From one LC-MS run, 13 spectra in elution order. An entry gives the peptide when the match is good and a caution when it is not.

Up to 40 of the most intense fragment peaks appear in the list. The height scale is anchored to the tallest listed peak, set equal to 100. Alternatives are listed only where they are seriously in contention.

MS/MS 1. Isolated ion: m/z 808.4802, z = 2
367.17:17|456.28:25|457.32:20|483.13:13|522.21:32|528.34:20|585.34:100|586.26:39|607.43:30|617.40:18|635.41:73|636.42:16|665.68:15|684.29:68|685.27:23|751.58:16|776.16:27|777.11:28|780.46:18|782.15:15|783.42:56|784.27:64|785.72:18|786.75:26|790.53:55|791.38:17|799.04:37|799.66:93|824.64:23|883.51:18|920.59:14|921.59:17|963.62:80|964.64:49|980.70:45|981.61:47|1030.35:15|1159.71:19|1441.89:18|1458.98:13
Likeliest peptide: PTSVHLPVTARPALR isolated at M+1
Estimated probability: 0.90
Calculated mass: 1613.9366 Da; Residues the ladder does not order: P1-S3, V4-H5, T9-R11, P12-R15
Ion assignments:
367.17:17 [b4-H2O]|456.28:25 [y4]|457.32:20 [?]|483.13:13 [?]|522.21:32 [b5]|528.34:20 [?]|585.34:100 [?]|586.26:39 [?]|607.43:30 [a6]|617.40:18 [b6-H2O]|635.41:73 [b6]|636.42:16 [b6 M+1]|665.68:15 [y12++]|684.29:68 [?]|685.27:23 [?]|751.58:16 [?]|776.16:27 [?]|777.11:28 [?]|780.46:18 [?]|782.15:15 [?]|783.42:56 [?]|784.27:64 [y7]|785.72:18 [?]|786.75:26 [?]|790.53:55 [?]|791.38:17 [?]|799.04:37 [prec-H2O++]|799.66:93 [?]|824.64:23 [?]|883.51:18 [y8]|920.59:14 [?]|921.59:17 [?]|963.62:80 [?]|964.64:49 [?]|980.70:45 [y9]|981.61:47 [?]|1030.35:15 [?]|1159.71:19 [b11]|1441.89:18 [?]|1458.98:13 [?]

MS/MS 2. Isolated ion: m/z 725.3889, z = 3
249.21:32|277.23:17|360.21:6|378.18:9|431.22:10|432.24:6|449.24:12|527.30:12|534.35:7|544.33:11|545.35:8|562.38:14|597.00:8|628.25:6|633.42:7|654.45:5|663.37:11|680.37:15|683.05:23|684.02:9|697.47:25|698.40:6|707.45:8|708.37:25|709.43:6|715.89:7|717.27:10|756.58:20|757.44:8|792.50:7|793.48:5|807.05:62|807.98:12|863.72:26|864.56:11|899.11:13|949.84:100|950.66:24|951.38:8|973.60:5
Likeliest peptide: YITALTFGN[Deamidated]VHGAYKPGHVK
Estimated probability: 0.55
Ion assignments:
249.21:32 [a2]|277.23:17 [b2]|360.21:6 [b3-H2O]|378.18:9 [b3]|431.22:10 [b4-H2O]|432.24:6 [?]|449.24:12 [b4]|527.30:12 [?]|534.35:7 [a5]|544.33:11 [b5-H2O]|545.35:8 [?]|562.38:14 [b5]|597.00:8 [y11++]|628.25:6 [?]|633.42:7 [y18+++]|654.45:5 [y12++]|663.37:11 [b6]|680.37:15 [?]|683.05:23 [y13++]|684.02:9 [?]|697.47:25 [?]|698.40:6 [?]|707.45:8 [?]|708.37:25 [?]|709.43:6 [?]|715.89:7 [?]|717.27:10 [?]|756.58:20 [y14++]|757.44:8 [?]|792.50:7 [b7-H2O]|793.48:5 [?]|807.05:62 [y15++]|807.98:12 [?]|863.72:26 [y16++]|864.56:11 [?]|899.11:13 [y17++]|949.84:100 [y18++]|950.66:24 [?]|951.38:8 [?]|973.60:5 [?]

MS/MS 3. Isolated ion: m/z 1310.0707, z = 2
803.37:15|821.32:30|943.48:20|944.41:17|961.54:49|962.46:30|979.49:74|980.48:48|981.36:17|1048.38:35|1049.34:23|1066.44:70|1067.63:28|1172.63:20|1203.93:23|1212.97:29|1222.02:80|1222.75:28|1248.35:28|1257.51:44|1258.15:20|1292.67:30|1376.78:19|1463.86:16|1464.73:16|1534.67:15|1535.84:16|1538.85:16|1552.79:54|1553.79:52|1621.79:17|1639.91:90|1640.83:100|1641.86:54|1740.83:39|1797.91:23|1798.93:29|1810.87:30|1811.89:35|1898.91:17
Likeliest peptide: ASSAGSDSSASASPESSATTASSTADAVAS isolated at M+1
Estimated probability: 0.60
Ion assignments:
803.37:15 [b10-H2O]|821.32:30 [b10]|943.48:20 [?]|944.41:17 [?]|961.54:49 [b12-H2O]|962.46:30 [b12-H2O M+1]|979.49:74 [b12]|980.48:48 [?]|981.36:17 [?]|1048.38:35 [b13-H2O]|1049.34:23 [b13-H2O M+1]|1066.44:70 [b13]|1067.63:28 [b13 M+1]|1172.63:20 [?]|1203.93:23 [?]|1212.97:29 [?]|1222.02:80 [?]|1222.75:28 [?]|1248.35:28 [?]|1257.51:44 [?]|1258.15:20 [?]|1292.67:30 [b15]|1376.78:19 [?]|1463.86:16 [?]|1464.73:16 [?]|1534.67:15 [y17-H2O]|1535.84:16 [?]|1538.85:16 [?]|1552.79:54 [y17]|1553.79:52 [y17 M+1]|1621.79:17 [y18-H2O]|1639.91:90 [y18]|1640.83:100 [y18 M+1]|1641.86:54 [?]|1740.83:39 [?]|1797.91:23 [y20]|1798.93:29 [y20 M+1]|1810.87:30 [b21]|1811.89:35 [b21 M+1]|1898.91:17 [?]

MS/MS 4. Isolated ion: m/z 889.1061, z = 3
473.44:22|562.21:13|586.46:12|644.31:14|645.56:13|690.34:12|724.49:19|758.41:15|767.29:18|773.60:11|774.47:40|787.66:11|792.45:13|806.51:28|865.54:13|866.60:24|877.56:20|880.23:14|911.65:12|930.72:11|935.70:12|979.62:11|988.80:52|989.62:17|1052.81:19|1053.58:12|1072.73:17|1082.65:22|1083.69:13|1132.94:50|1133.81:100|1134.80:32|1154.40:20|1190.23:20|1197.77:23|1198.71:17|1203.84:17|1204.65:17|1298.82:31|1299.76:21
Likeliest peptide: unidentified

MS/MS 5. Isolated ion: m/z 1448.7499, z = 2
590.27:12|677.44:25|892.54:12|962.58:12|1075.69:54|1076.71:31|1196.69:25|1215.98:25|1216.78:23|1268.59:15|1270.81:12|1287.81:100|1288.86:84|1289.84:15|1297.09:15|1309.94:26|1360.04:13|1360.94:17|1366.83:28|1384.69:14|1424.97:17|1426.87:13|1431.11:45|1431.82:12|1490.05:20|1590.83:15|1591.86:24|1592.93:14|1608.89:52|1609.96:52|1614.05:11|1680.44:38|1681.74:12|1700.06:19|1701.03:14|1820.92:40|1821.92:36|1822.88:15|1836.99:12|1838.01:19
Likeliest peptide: LVAASGFEIGNHSSTHPDLATLSTQTLK isolated at M+1
Estimated probability: 0.90
Calculated mass: 2894.4774 Da; Residues the ladder does not order: L1-N11, S13-T15, P17-D18, A20-L22, S23-K28
Ion assignments:
590.27:12 [?]|677.44:25 [y6]|892.54:12 [?]|962.58:12 [y9]|1075.69:54 [y10]|1076.71:31 [y10 M+1]|1196.69:25 [b12]|1215.98:25 [?]|1216.78:23 [?]|1268.59:15 [?]|1270.81:12 [y12-NH3]|1287.81:100 [y12]|1288.86:84 [y12 M+1]|1289.84:15 [?]|1297.09:15 [?]|1309.94:26 [?]|1360.04:13 [?]|1360.94:17 [?]|1366.83:28 [?]|1384.69:14 [?]|1424.97:17 [y13]|1426.87:13 [?]|1431.11:45 [?]|1431.82:12 [?]|1490.05:20 [?]|1590.83:15 [b16-H2O]|1591.86:24 [b16-NH3]|1592.93:14 [b16-NH3 M+1]|1608.89:52 [b16]|1609.96:52 [b16 M+1]|1614.05:11 [?]|1680.44:38 [?]|1681.74:12 [?]|1700.06:19 [y16]|1701.03:14 [y16 M+1]|1820.92:40 [b18]|1821.92:36 [b18 M+1]|1822.88:15 [?]|1836.99:12 [y17]|1838.01:19 [?]

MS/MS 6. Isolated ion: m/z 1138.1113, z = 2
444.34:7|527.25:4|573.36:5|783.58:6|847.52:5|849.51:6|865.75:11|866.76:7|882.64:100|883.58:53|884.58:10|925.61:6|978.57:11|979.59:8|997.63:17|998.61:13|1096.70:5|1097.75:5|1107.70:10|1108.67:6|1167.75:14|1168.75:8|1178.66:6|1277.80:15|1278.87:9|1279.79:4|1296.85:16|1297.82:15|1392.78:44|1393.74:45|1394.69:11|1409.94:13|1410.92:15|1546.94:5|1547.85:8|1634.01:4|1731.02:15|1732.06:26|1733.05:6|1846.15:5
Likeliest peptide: TSVAANPSHLEAVDPVLEGIVR isolated at M+1
Estimated probability: 0.99
Calculated mass: 2273.2016 Da; Taxon: Cutibacterium granulosum; Residues the ladder does not order: T1-N6, P15-L17, G19-R22
Ion assignments:
444.34:7 [y4]|527.25:4 [b6-NH3]|573.36:5 [y5]|783.58:6 [?]|847.52:5 [b9-H2O]|849.51:6 [?]|865.75:11 [?]|866.76:7 [?]|882.64:100 [y8]|883.58:53 [y8 M+1]|884.58:10 [?]|925.61:6 [?]|978.57:11 [b10]|979.59:8 [?]|997.63:17 [y9]|998.61:13 [y9 M+1]|1096.70:5 [y10]|1097.75:5 [?]|1107.70:10 [b11]|1108.67:6 [b11 M+1]|1167.75:14 [y11]|1168.75:8 [y11 M+1]|1178.66:6 [b12]|1277.80:15 [b13]|1278.87:9 [b13 M+1]|1279.79:4 [?]|1296.85:16 [y12]|1297.82:15 [y12 M+1]|1392.78:44 [b14]|1393.74:45 [b14 M+1]|1394.69:11 [?]|1409.94:13 [y13]|1410.92:15 [?]|1546.94:5 [y14]|1547.85:8 [?]|1634.01:4 [y15]|1731.02:15 [y16]|1732.06:26 [?]|1733.05:6 [?]|1846.15:5 [?]

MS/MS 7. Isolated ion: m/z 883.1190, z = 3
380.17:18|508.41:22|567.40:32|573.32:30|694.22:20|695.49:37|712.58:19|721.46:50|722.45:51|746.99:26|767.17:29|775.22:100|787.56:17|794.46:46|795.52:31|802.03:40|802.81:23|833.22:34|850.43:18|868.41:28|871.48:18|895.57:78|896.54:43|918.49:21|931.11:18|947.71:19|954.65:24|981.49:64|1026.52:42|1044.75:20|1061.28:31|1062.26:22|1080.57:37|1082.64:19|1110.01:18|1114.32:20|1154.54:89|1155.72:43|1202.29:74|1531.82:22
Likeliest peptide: ENPGQNVFLVGHSLGAMTVQSYGIK isolated at M+1
Estimated probability: 0.90
Calculated mass: 2645.3272 Da; Residues the ladder does not order: E1-N2, P3-Q5, N6-V7, F8-V10, G11-L14, G15-A16, S21-K25
Ion assignments:
380.17:18 [b4-H2O]|508.41:22 [b5-H2O]|567.40:32 [y5]|573.32:30 [?]|694.22:20 [?]|695.49:37 [y6]|712.58:19 [?]|721.46:50 [b7-H2O]|722.45:51 [b7-NH3]|746.99:26 [?]|767.17:29 [?]|775.22:100 [y15++]|787.56:17 [?]|794.46:46 [y7]|795.52:31 [?]|802.03:40 [y23+++ or b16-H2O++]|802.81:23 [?]|833.22:34 [?]|850.43:18 [?]|868.41:28 [b8-H2O]|871.48:18 [?]|895.57:78 [y8]|896.54:43 [y8 M+1]|918.49:21 [?]|931.11:18 [?]|947.71:19 [?]|954.65:24 [y18++]|981.49:64 [b9-H2O]|1026.52:42 [y9]|1044.75:20 [?]|1061.28:31 [y20++]|1062.26:22 [?]|1080.57:37 [b10-H2O or y10-NH3]|1082.64:19 [?]|1110.01:18 [?]|1114.32:20 [?]|1154.54:89 [y11]|1155.72:43 [?]|1202.29:74 [y23++]|1531.82:22 [b15-H2O or y15-NH3]

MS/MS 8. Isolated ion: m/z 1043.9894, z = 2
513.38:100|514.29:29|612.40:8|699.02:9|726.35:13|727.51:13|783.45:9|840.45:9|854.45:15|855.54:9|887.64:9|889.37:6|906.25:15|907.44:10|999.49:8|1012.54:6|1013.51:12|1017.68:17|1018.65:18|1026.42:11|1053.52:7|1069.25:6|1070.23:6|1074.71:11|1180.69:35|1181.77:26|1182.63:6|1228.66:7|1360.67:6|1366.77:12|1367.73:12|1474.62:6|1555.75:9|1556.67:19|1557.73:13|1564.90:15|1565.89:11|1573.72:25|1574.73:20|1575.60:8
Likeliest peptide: ENYDPTWYYQNVPGLAR isolated at M+1
Estimated probability: 0.98
Calculated mass: 2084.9592 Da; Residues the ladder does not order: E1-Y3, P5-T6, P13-R17
Ion assignments:
513.38:100 [y5]|514.29:29 [y5 M+1]|612.40:8 [y6]|699.02:9 [?]|726.35:13 [y7]|727.51:13 [?]|783.45:9 [?]|840.45:9 [y14++]|854.45:15 [y8]|855.54:9 [y8 M+1]|887.64:9 [?]|889.37:6 [b7-NH3]|906.25:15 [b7]|907.44:10 [b7 M+1]|999.49:8 [y9-H2O]|1012.54:6 [?]|1013.51:12 [?]|1017.68:17 [y9]|1018.65:18 [?]|1026.42:11 [?]|1053.52:7 [?]|1069.25:6 [b8]|1070.23:6 [?]|1074.71:11 [?]|1180.69:35 [y10]|1181.77:26 [y10 M+1]|1182.63:6 [?]|1228.66:7 [?]|1360.67:6 [b10]|1366.77:12 [y11]|1367.73:12 [y11 M+1]|1474.62:6 [b11]|1555.75:9 [b12-H2O]|1556.67:19 [b12-NH3]|1557.73:13 [b12-NH3 M+1]|1564.90:15 [y13]|1565.89:11 [y13 M+1]|1573.72:25 [b12]|1574.73:20 [b12 M+1]|1575.60:8 [?]

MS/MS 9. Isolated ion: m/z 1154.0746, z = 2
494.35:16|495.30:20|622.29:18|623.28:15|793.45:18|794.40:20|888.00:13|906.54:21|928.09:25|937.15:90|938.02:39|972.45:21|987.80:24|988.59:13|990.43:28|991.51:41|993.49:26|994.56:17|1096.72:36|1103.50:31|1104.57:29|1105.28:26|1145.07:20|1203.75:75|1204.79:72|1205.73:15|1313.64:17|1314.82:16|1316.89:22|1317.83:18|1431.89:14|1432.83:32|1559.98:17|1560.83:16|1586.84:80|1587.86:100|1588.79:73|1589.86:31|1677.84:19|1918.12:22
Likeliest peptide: DMYSSYKDLPLSIYQIQNK isolated at M+1
Estimated probability: 0.85
Calculated mass: 2305.1300 Da; Taxon: Cutibacterium granulosum; Residues the ladder does not order: D1-Y6, P10-L11, Y14-K19
Ion assignments:
494.35:16 [?]|495.30:20 [?]|622.29:18 [?]|623.28:15 [?]|793.45:18 [y6]|794.40:20 [?]|888.00:13 [?]|906.54:21 [y7]|928.09:25 [?]|937.15:90 [?]|938.02:39 [?]|972.45:21 [b8-H2O]|987.80:24 [?]|988.59:13 [?]|990.43:28 [b8]|991.51:41 [?]|993.49:26 [y8]|994.56:17 [y8 M+1]|1096.72:36 [?]|1103.50:31 [b9]|1104.57:29 [?]|1105.28:26 [?]|1145.07:20 [?]|1203.75:75 [y10]|1204.79:72 [y10 M+1]|1205.73:15 [?]|1313.64:17 [b11]|1314.82:16 [b11 M+1]|1316.89:22 [y11]|1317.83:18 [y11 M+1]|1431.89:14 [y12]|1432.83:32 [?]|1559.98:17 [y13]|1560.83:16 [y13 M+1]|1586.84:80 [?]|1587.86:100 [?]|1588.79:73 [?]|1589.86:31 [?]|1677.84:19 [?]|1918.12:22 [?]

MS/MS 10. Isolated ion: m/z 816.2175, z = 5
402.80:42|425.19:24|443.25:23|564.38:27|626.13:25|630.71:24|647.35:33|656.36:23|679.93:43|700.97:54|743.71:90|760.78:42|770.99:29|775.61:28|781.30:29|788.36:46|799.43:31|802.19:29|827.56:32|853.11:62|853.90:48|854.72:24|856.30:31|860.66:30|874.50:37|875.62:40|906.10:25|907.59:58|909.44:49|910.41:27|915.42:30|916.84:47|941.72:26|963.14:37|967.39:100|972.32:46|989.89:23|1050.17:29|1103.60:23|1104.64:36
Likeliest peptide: VITEGFKVPTGEVYQSIEGVAGELGC[Carbamidomethyl]HLVSDGGVRPYR isolated at M+1
Estimated probability: 0.70
Not ruled out: VITEGFKVPTGEVYQ[Deamidated]SIEGVAGELGC[Carbamidomethyl]HLVSDGGVRPYR (0.15)
Taxon: Cutibacterium granulosum
Ion assignments (top candidate):
402.80:42 [y7++]|425.19:24 [b4-H2O]|443.25:23 [b4]|564.38:27 [?]|626.13:25 [?]|630.71:24 [?]|647.35:33 [b6]|656.36:23 [?]|679.93:43 [?]|700.97:54 [?]|743.71:90 [y21+++]|760.78:42 [?]|770.99:29 [?]|775.61:28 [?]|781.30:29 [y22+++]|788.36:46 [?]|799.43:31 [?]|802.19:29 [?]|827.56:32 [?]|853.11:62 [y24+++]|853.90:48 [?]|854.72:24 [?]|856.30:31 [?]|860.66:30 [?]|874.50:37 [b8]|875.62:40 [?]|906.10:25 [?]|907.59:58 [?]|909.44:49 [?]|910.41:27 [?]|915.42:30 [?]|916.84:47 [?]|941.72:26 [?]|963.14:37 [?]|967.39:100 [?]|972.32:46 [?]|989.89:23 [b18++]|1050.17:29 [y20++]|1103.60:23 [?]|1104.64:36 [?]

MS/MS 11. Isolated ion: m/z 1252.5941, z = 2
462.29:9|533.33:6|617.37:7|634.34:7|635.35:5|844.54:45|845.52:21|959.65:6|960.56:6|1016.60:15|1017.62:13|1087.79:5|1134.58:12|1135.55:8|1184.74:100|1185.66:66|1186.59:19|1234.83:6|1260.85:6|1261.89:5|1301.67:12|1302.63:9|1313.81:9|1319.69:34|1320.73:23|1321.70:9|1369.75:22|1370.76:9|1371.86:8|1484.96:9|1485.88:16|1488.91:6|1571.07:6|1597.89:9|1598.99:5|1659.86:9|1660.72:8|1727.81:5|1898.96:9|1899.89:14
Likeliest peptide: AAGYEIGDELDGGAPAGDPLTAWTR isolated at M+1
Estimated probability: 0.99
Calculated mass: 2502.1663 Da; Taxon: Cutibacterium granulosum; Residues the ladder does not order: A1-I6, G7-E9, G12-A14, P19-T21, W23-R25
Ion assignments:
462.29:9 [y3]|533.33:6 [y4]|617.37:7 [y5-NH3]|634.34:7 [?]|635.35:5 [?]|844.54:45 [y7]|845.52:21 [y7 M+1]|959.65:6 [y8]|960.56:6 [?]|1016.60:15 [y9]|1017.62:13 [?]|1087.79:5 [y10]|1134.58:12 [b11]|1135.55:8 [b11 M+1]|1184.74:100 [y11]|1185.66:66 [y11 M+1]|1186.59:19 [?]|1234.83:6 [?]|1260.85:6 [?]|1261.89:5 [?]|1301.67:12 [b14-H2O]|1302.63:9 [b14-H2O M+1]|1313.81:9 [?]|1319.69:34 [b14]|1320.73:23 [b14 M+1]|1321.70:9 [?]|1369.75:22 [y14]|1370.76:9 [y14 M+1]|1371.86:8 [?]|1484.96:9 [y15]|1485.88:16 [?]|1488.91:6 [?]|1571.07:6 [?]|1597.89:9 [y16]|1598.99:5 [y16 M+1]|1659.86:9 [b18]|1660.72:8 [b18 M+1]|1727.81:5 [?]|1898.96:9 [y19]|1899.89:14 [?]

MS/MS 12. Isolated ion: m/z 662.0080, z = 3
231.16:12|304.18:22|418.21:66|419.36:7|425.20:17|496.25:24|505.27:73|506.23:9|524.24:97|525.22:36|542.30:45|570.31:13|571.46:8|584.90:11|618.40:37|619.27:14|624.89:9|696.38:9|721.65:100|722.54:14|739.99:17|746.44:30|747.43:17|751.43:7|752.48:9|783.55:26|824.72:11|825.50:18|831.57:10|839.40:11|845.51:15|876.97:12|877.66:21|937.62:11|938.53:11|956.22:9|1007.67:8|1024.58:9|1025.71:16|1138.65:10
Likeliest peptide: ETPDVPSIDALVQLSNER isolated at M+1
Estimated probability: 0.99
Calculated mass: 1981.9956 Da; Taxon: Cutibacterium granulosum; Residues the ladder does not order: E1-T2, P3-V5, P6-I8, D9-L11, E17-R18
Ion assignments:
231.16:12 [b2]|304.18:22 [y2]|418.21:66 [y3]|419.36:7 [y3 M+1]|425.20:17 [b4-H2O]|496.25:24 [?]|505.27:73 [y4]|506.23:9 [y4 M+1]|524.24:97 [b5-H2O]|525.22:36 [b5-H2O M+1]|542.30:45 [b5]|570.31:13 [?]|571.46:8 [?]|584.90:11 [?]|618.40:37 [y5]|619.27:14 [y5 M+1]|624.89:9 [?]|696.38:9 [?]|721.65:100 [y13++]|722.54:14 [?]|739.99:17 [b14++]|746.44:30 [y6]|747.43:17 [y6 M+1]|751.43:7 [?]|752.48:9 [?]|783.55:26 [b15++]|824.72:11 [?]|825.50:18 [?]|831.57:10 [b16-H2O++]|839.40:11 [b8]|845.51:15 [y7]|876.97:12 [y16++]|877.66:21 [?]|937.62:11 [?]|938.53:11 [?]|956.22:9 [?]|1007.67:8 [b10-H2O]|1024.58:9 [?]|1025.71:16 [?]|1138.65:10 [b11]

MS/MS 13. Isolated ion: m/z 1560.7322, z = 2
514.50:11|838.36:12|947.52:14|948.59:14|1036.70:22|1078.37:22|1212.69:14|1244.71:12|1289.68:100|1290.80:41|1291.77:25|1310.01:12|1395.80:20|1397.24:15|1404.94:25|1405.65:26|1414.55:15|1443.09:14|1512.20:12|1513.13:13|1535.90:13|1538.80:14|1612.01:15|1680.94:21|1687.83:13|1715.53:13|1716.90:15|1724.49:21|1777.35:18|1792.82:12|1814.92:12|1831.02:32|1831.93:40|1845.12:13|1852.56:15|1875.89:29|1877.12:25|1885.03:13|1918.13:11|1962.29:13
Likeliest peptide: ADFSVFGDYQNPVQFDPGVAEDFSAQLR isolated at M+1
Estimated probability: 0.55
Ion assignments:
514.50:11 [?]|838.36:12 [?]|947.52:14 [y8-H2O]|948.59:14 [y8-NH3]|1036.70:22 [y9]|1078.37:22 [?]|1212.69:14 [?]|1244.71:12 [b11]|1289.68:100 [y12]|1290.80:41 [y12 M+1]|1291.77:25 [?]|1310.01:12 [?]|1395.80:20 [?]|1397.24:15 [?]|1404.94:25 [y13]|1405.65:26 [?]|1414.55:15 [?]|1443.09:14 [?]|1512.20:12 [?]|1513.13:13 [?]|1535.90:13 [?]|1538.80:14 [?]|1612.01:15 [?]|1680.94:21 [?]|1687.83:13 [?]|1715.53:13 [?]|1716.90:15 [?]|1724.49:21 [?]|1777.35:18 [?]|1792.82:12 [?]|1814.92:12 [?]|1831.02:32 [b16]|1831.93:40 [b16 M+1]|1845.12:13 [?]|1852.56:15 [?]|1875.89:29 [y17]|1877.12:25 [?]|1885.03:13 [?]|1918.13:11 [?]|1962.29:13 [?]

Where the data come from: The sample comes from Cutibacterium granulosum DSM 20700. Digest: trypsin. The measurements used Orbitrap Fusion Lumos as the mass spectrometer and CID for fragmentation. Fragment m/z values are accurate only to about 0.5.